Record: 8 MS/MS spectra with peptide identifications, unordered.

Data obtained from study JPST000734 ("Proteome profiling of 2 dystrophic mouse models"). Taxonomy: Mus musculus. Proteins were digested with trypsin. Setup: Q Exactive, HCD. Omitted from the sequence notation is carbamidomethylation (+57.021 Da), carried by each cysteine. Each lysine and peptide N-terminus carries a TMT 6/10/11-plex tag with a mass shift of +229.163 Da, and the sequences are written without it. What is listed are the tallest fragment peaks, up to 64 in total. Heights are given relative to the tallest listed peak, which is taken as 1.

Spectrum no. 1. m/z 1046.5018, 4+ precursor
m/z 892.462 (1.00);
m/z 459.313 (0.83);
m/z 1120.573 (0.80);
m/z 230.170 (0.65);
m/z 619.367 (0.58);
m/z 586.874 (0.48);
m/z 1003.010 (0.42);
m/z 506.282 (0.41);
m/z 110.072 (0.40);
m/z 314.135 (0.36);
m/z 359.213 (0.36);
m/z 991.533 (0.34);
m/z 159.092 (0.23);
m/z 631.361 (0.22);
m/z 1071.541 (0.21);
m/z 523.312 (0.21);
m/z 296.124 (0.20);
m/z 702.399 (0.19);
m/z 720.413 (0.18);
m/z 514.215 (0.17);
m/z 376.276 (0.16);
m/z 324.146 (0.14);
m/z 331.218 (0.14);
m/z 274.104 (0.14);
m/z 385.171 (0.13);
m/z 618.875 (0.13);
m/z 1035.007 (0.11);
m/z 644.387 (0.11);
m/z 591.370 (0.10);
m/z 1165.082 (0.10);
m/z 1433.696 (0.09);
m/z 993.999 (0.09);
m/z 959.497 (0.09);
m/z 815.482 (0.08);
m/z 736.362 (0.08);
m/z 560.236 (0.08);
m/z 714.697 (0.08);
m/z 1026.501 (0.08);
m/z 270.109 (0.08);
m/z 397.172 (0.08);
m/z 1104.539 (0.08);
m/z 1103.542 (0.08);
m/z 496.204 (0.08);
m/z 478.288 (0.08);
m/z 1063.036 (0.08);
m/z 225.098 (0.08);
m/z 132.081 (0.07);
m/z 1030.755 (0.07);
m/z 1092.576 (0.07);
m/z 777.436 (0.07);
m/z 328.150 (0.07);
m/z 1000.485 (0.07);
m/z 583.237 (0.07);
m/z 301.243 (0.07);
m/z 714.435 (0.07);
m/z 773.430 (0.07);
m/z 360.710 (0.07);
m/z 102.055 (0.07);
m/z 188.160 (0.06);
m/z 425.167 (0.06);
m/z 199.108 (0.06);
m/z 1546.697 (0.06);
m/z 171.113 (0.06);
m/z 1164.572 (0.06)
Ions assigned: 376.276 y1 +K | 523.312 y2 +M(ox) | 618.875 y7++ | 1035.007 y14++ | 1103.542 y15++ +H | 359.213 b1 +E | 506.282 b2 +F | 619.367 b3 +I | 720.413 b4 +T | 777.436 b5 +G | 892.462 b6 +D | 991.533 b7 +V | 1120.573 b8 +E | 1433.696 b11 +PTD | 459.313 y2-CH4SO | 631.361 y4-CH4SO | 815.482 y6-CH4SO | 586.874 y7-CH4SO++ | 1003.010 y14-CH4SO++ | 1026.501 y14-NH3++ | 1071.541 y15-CH4SO++ | 702.399 b4-H2O | 331.218 a1 | 478.288 a2 | 591.370 a3 | 1092.576 a8 | 171.113 internal-PT-CO | 199.108 internal-PT | 225.098 internal-HS | 274.104 internal-TGD | 296.124 internal-PTD-H2O | 314.135 internal-PTD | 324.146 internal-WH | 328.150 internal-EPT | 385.171 internal-PTDA | 514.215 internal-PTDAE | 102.055 imm(E) | 110.072 imm(H) | 159.092 imm(W) | 230.170 whole tag
Peptide call: EFITGDVEPTDAESAWHSENEEEDKLAGDM(ox)K
Chance of being right: 90%
Alternatives: none
Bond coverage: 14 of 30

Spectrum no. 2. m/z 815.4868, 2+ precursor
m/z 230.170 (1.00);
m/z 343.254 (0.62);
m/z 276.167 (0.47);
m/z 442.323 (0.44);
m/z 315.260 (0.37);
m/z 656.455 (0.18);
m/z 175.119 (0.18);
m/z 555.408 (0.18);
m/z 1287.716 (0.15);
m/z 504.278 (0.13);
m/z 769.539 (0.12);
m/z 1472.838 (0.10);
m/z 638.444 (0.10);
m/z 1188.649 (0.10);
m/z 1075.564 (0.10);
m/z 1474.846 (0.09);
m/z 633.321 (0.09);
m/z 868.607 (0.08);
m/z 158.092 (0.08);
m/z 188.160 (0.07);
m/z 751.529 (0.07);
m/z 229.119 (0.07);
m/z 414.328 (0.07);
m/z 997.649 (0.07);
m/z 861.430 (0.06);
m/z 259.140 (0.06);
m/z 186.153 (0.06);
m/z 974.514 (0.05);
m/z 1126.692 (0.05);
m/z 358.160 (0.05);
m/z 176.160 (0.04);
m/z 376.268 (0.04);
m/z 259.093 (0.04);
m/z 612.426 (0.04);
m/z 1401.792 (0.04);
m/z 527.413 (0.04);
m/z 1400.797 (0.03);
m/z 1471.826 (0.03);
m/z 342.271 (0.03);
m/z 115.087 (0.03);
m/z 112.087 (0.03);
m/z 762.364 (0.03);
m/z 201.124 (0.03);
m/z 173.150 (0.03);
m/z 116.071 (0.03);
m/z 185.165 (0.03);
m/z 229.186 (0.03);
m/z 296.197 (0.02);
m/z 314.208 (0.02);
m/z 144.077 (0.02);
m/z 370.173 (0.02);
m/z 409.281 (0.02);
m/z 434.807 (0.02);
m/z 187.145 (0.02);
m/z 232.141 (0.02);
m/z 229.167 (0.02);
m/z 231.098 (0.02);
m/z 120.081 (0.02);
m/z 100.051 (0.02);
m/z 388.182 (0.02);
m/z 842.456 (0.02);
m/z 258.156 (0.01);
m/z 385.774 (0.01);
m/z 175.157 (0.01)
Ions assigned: 175.119 y1 +R | 276.167 y2 +T | 504.278 y4 +VE | 633.321 y5 +E | 762.364 y6 +E | 861.430 y7 +V | 974.514 y8 +I | 1075.564 y9 +T | 1188.649 y10 +I | 1287.716 y11 +V | 343.254 b1 +I | 442.323 b2 +V | 555.408 b3 +I | 656.455 b4 +T | 769.539 b5 +I | 868.607 b6 +V | 997.649 b7 +E | 1126.692 b8 +E | 158.092 y1-NH3 | 258.156 y2-H2O | 259.140 y2-NH3 | 388.182 y3-NH3 | 638.444 b4-H2O | 751.529 b5-H2O | 315.260 a1 | 414.328 a2 | 527.413 a3 | 201.124 internal-VE-CO | 229.119 internal-VE | 231.098 internal-ET | 259.093 internal-EE | 296.197 internal-VIT-H2O | 314.208 internal-VIT | 358.160 internal-VEE | 112.087 imm(R-NH3) | 230.170 whole tag
Peptide call: IVITIVEEVETR
Chance of being right: 99%
Alternatives: none
Bond coverage: 10 of 11

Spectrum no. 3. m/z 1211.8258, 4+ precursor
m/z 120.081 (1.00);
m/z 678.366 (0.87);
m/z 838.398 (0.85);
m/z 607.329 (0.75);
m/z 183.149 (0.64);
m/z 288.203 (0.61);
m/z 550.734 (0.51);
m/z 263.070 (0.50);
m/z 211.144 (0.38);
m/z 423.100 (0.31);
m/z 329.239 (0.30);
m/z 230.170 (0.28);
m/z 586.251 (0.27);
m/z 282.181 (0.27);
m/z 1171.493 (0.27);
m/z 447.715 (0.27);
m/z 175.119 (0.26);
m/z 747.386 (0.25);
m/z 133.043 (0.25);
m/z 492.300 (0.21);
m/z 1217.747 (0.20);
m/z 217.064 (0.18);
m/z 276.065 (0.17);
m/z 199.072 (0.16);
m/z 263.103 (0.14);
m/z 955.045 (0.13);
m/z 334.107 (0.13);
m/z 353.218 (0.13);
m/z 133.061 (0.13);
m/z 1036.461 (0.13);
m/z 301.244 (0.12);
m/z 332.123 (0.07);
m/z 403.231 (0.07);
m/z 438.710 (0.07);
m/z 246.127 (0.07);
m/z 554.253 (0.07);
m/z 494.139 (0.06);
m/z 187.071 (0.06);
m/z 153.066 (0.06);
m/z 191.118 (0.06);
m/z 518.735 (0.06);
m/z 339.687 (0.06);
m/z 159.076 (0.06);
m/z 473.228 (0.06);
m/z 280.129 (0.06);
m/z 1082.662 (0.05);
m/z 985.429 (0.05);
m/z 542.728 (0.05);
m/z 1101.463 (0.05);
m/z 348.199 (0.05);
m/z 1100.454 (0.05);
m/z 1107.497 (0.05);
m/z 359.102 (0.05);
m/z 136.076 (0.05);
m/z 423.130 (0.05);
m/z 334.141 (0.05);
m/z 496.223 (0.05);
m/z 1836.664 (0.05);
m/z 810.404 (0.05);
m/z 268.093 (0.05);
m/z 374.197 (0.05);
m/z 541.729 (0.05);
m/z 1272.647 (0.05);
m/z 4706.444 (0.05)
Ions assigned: 175.119 y1 +R | 288.203 y2 +I | 403.231 y3 +D | 1272.647 y11 | 329.239 b1 +V | 492.300 b2 +Y | 607.329 b3 +D | 678.366 b4 +A | 838.398 b5 +C | 985.429 b6 +M(ox) | 1100.454 b7 +D | 1171.493 b8 +A | 810.404 y15-NH3++ | 1036.461 b7-CH4SO | 1107.497 b8-CH4SO | 301.244 a1 | 159.076 internal-DA-CO | 183.149 internal-LP-CO | 187.071 internal-DA | 211.144 internal-LP | 263.070 internal-M(ox)D | 263.103 internal-FD | 276.065 internal-DC | 282.181 internal-PLA | 334.107 internal-M(ox)DA | 334.141 internal-DAF | 353.218 internal-PLAA | 423.100 internal-CM(ox)D | 494.139 internal-DACM(ox) | 120.081 imm(F) | 133.043 imm(C(cam)) | 136.076 imm(Y) | 230.170 whole tag | 1101.463 b7 13C
Peptide call: VYDACM(ox)DAFDCLPLAALM(ox)NQQFLCVHGGLSPEINTLDDIR
Chance of being right: 90%
Alternatives: none
Bond coverage: 12 of 39

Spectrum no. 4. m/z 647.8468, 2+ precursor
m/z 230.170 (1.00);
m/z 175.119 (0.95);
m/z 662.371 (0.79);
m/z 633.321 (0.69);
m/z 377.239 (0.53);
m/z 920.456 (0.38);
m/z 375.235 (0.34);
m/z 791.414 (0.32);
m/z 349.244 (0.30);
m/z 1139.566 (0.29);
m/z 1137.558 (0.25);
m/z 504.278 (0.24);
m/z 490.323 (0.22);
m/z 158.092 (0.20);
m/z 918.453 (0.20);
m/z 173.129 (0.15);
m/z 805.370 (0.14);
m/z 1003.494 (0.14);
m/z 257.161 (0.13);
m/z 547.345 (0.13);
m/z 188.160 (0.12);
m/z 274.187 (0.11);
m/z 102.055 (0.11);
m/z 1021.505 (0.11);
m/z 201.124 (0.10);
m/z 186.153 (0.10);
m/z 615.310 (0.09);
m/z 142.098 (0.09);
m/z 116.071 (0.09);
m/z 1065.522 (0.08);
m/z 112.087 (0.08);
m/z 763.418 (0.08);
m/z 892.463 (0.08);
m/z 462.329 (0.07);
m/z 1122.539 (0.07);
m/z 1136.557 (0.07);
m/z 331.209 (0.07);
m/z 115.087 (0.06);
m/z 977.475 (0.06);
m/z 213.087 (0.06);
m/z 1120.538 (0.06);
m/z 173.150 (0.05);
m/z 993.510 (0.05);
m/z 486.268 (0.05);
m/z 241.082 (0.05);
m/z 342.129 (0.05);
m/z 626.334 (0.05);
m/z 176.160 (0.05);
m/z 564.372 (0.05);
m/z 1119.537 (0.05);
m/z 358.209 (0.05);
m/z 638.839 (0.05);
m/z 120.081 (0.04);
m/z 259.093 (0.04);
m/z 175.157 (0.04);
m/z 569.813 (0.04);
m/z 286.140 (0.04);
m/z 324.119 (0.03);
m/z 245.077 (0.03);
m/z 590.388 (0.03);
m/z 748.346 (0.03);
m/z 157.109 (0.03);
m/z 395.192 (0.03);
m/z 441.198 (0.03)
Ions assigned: 175.119 y1 +R | 274.187 y2 +V | 375.235 y3 +T | 504.278 y4 +E | 633.321 y5 +E | 748.346 y6 +D | 805.370 y7 +G | 918.453 y8 +L | 377.239 b1 +F | 490.323 b2 +L | 547.345 b3 +G | 662.371 b4 +D | 791.414 b5 +E | 920.456 b6 +E | 1021.505 b7 +T | 157.109 y1-H2O | 158.092 y1-NH3 | 257.161 y2-NH3 | 358.209 y3-NH3 | 486.268 y4-H2O | 615.310 y5-H2O | 1003.494 b7-H2O | 349.244 a1 | 462.329 a2 | 763.418 a5 | 892.463 a6 | 993.510 a7 | 638.839 parent-H2O++ | 173.129 internal-TV-CO | 201.124 internal-TV | 241.082 internal-EE-H2O | 245.077 internal-DE | 259.093 internal-EE | 286.140 internal-LGD | 102.055 imm(E) | 112.087 imm(R-NH3) | 120.081 imm(F) | 230.170 whole tag
Peptide call: FLGDEETVR
Chance of being right: 99%
Alternatives: none
Bond coverage: 8 of 8

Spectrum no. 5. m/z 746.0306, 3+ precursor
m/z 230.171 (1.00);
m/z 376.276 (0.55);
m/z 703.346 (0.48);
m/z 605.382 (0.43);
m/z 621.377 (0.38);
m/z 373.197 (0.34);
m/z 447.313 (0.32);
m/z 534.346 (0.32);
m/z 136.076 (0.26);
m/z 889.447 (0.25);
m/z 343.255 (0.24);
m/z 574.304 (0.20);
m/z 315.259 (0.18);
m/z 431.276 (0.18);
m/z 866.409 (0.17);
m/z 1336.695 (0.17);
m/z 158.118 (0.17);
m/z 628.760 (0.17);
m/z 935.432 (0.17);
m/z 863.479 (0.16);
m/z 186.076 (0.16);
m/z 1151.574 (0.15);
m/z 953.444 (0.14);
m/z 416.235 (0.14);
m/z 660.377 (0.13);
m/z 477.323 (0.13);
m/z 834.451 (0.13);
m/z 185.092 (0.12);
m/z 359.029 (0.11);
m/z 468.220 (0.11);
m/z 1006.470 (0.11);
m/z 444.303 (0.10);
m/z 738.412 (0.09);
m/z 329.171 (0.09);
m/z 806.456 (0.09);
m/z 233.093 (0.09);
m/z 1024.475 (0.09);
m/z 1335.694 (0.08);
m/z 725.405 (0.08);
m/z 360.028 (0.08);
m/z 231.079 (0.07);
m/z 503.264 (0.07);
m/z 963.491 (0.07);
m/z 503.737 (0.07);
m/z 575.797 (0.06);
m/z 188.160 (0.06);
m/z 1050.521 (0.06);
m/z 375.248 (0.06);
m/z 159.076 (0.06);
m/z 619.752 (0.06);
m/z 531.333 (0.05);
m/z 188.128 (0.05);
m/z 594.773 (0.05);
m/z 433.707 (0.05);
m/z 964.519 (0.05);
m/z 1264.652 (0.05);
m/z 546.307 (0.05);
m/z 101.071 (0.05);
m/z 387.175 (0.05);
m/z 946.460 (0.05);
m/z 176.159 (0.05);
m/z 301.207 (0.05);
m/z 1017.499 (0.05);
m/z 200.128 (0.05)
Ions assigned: 376.276 y1 +K | 447.313 y2 +A | 534.346 y3 +S | 621.377 y4 +S | 806.456 y6 +GQ | 863.479 y7 +G | 964.519 y8 +T | 301.207 b1 +A | 416.235 b2 +D | 503.264 b3 +S | 574.304 b4 +A | 703.346 b5 +E | 866.409 b6 +Y | 953.444 b7 +S | 1024.475 b8 +A | 935.432 b7-H2O | 1006.470 b8-H2O | 546.307 a4 | 101.071 imm(Q) | 136.076 imm(Y) | 230.171 whole tag
Peptide call: ADSAEYSAM(ox)TTGGQSSAK
Chance of being right: 99%
Alternatives: none
Bond coverage: 15 of 17

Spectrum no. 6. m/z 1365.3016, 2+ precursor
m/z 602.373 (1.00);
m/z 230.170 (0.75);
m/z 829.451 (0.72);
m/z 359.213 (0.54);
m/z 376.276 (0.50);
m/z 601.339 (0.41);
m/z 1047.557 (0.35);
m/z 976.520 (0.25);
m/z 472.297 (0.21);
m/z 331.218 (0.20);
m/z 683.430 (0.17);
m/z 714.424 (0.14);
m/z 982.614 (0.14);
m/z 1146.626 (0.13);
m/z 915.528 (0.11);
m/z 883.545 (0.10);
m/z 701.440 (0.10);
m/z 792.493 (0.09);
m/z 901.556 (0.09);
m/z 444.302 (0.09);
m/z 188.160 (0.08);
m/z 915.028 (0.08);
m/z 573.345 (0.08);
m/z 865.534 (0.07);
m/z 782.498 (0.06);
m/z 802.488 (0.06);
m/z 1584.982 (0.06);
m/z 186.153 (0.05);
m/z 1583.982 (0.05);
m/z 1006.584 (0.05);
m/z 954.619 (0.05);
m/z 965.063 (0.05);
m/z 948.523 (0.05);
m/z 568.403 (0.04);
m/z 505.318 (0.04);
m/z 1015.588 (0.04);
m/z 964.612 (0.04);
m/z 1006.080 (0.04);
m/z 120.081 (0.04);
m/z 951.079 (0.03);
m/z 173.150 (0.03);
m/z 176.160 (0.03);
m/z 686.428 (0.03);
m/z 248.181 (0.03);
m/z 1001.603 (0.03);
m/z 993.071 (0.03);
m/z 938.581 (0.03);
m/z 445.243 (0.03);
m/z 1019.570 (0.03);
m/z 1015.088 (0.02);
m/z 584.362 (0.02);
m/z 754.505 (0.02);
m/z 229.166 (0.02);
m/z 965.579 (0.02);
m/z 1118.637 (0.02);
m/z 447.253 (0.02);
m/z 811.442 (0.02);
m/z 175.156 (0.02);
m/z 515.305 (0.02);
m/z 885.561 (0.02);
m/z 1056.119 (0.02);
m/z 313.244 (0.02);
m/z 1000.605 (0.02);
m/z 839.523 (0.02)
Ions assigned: 376.276 y1 +K | 505.318 y2 +E | 602.373 y3 +P | 701.440 y4 +V | 802.488 y5 +T | 901.556 y6 +V | 1583.982 y10 | 792.493 y10++ | 951.079 y13++ +FAV | 359.213 b1 +E | 472.297 b2 +I | 601.339 b3 +E | 714.424 b4 +L | 829.451 b5 +D | 976.520 b6 +F | 1047.557 b7 +A | 1146.626 b8 +V | 915.028 b12++ | 1015.088 b14++ +VT | 584.362 y3-H2O | 683.430 y4-H2O | 883.545 y6-H2O | 811.442 b5-H2O | 1006.080 b14-H2O++ | 331.218 a1 | 444.302 a2 | 573.345 a3 | 686.428 a4 | 948.523 a6 | 1118.637 a8 | 568.403 internal-PLK | 782.498 internal-PLKDV | 120.081 imm(F) | 230.170 whole tag | 915.528 b12++ 13C | 1006.584 b14-H2O++ 13C | 1015.588 b14++ 13C | 1584.982 y10 13C
Peptide call: EIELDFAVPLKDVTVPEK
Chance of being right: 99%
Alternatives: none
Bond coverage: 14 of 17

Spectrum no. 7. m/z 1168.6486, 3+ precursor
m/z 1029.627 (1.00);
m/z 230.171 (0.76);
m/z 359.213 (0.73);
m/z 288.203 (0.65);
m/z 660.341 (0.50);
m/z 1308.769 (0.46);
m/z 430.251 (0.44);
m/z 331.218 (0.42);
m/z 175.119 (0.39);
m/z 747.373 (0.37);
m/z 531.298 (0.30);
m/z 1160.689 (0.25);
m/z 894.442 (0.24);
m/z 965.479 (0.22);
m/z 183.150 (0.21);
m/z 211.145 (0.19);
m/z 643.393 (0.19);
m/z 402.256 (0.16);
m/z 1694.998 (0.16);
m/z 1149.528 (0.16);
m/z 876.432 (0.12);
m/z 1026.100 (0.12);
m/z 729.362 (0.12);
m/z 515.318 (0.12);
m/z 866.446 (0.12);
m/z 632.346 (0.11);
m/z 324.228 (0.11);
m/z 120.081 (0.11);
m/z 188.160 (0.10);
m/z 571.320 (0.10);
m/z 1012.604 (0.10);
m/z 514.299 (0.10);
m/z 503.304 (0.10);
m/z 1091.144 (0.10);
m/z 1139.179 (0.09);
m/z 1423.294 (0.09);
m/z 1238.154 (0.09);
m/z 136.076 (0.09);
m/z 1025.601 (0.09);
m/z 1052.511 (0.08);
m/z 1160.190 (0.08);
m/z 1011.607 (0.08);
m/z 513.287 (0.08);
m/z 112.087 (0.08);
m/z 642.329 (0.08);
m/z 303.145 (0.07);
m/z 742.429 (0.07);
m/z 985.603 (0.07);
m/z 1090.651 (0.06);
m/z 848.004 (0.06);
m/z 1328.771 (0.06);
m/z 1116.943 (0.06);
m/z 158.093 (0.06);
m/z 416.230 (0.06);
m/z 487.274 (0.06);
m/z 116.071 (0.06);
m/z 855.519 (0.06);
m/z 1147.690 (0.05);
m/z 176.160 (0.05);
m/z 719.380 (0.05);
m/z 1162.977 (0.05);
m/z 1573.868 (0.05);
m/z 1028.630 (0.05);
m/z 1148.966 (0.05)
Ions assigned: 175.119 y1 +R | 288.203 y2 +I | 514.299 y4 +PE | 571.320 y5 +G | 1029.627 y7 +TK | 515.318 y7++ | 1328.771 y10 +ALD | 1694.998 y14 | 848.004 y14++ | 359.213 b1 +E | 430.251 b2 +A | 531.298 b3 +T | 660.341 b4 +E | 747.373 b5 +S | 894.442 b6 +F | 965.479 b7 +A | 1052.511 b8 +S | 1238.154 b21++ | 158.093 y1-NH3 | 1011.607 y7-H2O | 1012.604 y7-NH3 | 1160.190 y19-H2O++ | 1160.689 y19-NH3++ | 513.287 b3-H2O | 642.329 b4-H2O | 729.362 b5-H2O | 876.432 b6-H2O | 1149.528 b9-H2O | 331.218 a1 | 402.256 a2 | 503.304 a3 | 632.346 a4 | 719.380 a5 | 866.446 a6 | 1162.977 parent-NH3+++ | 183.150 internal-PI-CO | 211.145 internal-PI | 324.228 internal-PIL | 643.393 internal-PILYR | 112.087 imm(R-NH3) | 120.081 imm(F) | 136.076 imm(Y) | 230.171 whole tag
Peptide call: EATESFASDPILYRPVAVALDTKGPEIR
Chance of being right: 99%
Alternatives: none
Bond coverage: 15 of 27

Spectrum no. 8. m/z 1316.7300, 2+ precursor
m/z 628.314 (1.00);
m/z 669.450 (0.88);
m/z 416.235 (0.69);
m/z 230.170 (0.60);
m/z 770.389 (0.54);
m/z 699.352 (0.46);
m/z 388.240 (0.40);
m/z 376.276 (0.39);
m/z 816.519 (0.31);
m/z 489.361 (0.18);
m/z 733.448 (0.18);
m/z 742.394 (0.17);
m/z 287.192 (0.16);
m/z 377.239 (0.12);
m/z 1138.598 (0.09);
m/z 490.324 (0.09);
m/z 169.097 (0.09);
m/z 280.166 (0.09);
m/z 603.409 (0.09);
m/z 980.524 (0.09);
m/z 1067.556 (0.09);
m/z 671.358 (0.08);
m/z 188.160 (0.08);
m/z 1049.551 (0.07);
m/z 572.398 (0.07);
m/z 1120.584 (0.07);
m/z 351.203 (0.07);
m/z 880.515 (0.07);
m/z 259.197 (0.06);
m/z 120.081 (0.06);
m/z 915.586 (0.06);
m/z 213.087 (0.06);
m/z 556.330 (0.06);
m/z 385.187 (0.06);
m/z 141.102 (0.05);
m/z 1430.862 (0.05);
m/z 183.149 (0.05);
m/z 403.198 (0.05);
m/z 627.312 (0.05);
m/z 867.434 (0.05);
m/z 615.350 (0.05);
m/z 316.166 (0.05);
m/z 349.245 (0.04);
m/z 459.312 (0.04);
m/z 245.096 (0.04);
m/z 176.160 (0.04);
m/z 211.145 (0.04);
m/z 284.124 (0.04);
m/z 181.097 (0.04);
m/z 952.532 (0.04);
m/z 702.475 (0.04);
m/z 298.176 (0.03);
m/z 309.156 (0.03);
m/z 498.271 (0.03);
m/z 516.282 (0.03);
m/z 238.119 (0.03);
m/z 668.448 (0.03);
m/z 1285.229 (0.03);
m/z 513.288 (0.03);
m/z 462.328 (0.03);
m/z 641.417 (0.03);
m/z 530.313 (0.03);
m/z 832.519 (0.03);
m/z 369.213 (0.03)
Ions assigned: 376.276 y1 +K | 489.361 y2 +L | 733.448 y4 +PM(ox) | 880.515 y5 +F | 287.192 b1 +G | 416.235 b2 +E | 513.288 b3 +P | 628.314 b4 +D | 699.352 b5 +A | 770.389 b6 +A | 867.434 b7 +P | 980.524 b8 +L | 1067.556 b9 +S | 1138.598 b10 +A | 572.398 y3-CH4SO | 669.450 y4-CH4SO | 816.519 y5-CH4SO | 915.586 y6-CH4SO | 1430.862 y11-CH4SO | 1049.551 b9-H2O | 1120.584 b10-H2O | 259.197 a1 | 388.240 a2 | 671.358 a5 | 742.394 a6 | 952.532 a8 | 141.102 internal-AP-CO | 169.097 internal-AP | 183.149 internal-PL-CO | 211.145 internal-PL | 213.087 internal-PD | 245.096 internal-PM(ox) | 280.166 internal-PLS-H2O | 284.124 internal-PDA | 298.176 internal-PLS | 316.166 internal-PAF | 369.213 internal-APLS | 403.198 internal-PAFS | 516.282 internal-PAFSL | 615.350 internal-PAFSLV | 120.081 imm(F) | 230.170 whole tag
Peptide call: GEPDAAPLSAPAFSLVFPM(ox)LK
Chance of being right: 99%
Alternatives: none
Bond coverage: 14 of 20